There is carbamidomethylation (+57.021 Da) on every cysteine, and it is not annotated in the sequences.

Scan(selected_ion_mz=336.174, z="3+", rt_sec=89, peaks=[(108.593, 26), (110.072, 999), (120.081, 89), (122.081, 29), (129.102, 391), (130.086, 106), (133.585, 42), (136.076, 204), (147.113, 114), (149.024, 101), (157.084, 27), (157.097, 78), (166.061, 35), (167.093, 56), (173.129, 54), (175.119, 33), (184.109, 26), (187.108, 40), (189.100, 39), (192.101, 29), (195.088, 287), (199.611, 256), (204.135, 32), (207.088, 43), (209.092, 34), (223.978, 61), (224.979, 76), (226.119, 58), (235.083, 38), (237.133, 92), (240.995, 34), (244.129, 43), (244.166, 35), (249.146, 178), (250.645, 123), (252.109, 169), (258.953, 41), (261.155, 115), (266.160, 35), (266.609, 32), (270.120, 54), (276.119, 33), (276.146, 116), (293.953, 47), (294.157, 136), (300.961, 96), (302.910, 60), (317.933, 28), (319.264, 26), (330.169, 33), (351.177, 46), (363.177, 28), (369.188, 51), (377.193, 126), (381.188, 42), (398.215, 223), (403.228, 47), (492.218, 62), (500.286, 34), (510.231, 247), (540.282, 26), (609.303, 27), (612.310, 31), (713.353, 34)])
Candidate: HGVTDVHNK
Certainty: high, 99%
Lower-ranked matches: none
Calculated monoisotopic mass: 1005.4992 Da
Explained intensity: 69%
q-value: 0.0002
Measured neutral mass: 1005.500 Da
Residues the ladder does not order: H1-G2
Ions assigned:
110.07 H immonium
129.10 y1-H2O+
130.09 y1-NH3+
147.11 y1+
157.10 internal-GV
167.09 a2+
189.10 b4-H2O++
195.09 b2+
199.61 y3++
237.13 internal-VH
244.13 y2-NH3+
249.15 y4++
252.11 internal-HN
261.16 y2+
266.16 a3+
276.15 b3-H2O+
294.16 b3+
330.17 parent-H2O+++
351.18 internal-VHN
377.19 b4-H2O+
381.19 y3-NH3+
398.22 y3+
492.22 b5-H2O+
510.23 b5+
609.30 b6+
612.31 y5+
713.35 y6+

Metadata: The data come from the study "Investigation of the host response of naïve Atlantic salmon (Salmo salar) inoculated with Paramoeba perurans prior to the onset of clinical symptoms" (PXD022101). Sample source (organism): Salmo salar. Experimental condition: material: blood serum. The enzyme used for digestion was trypsin. For these measurements the instrument was Q Exactive and fragmentation was done by HCD.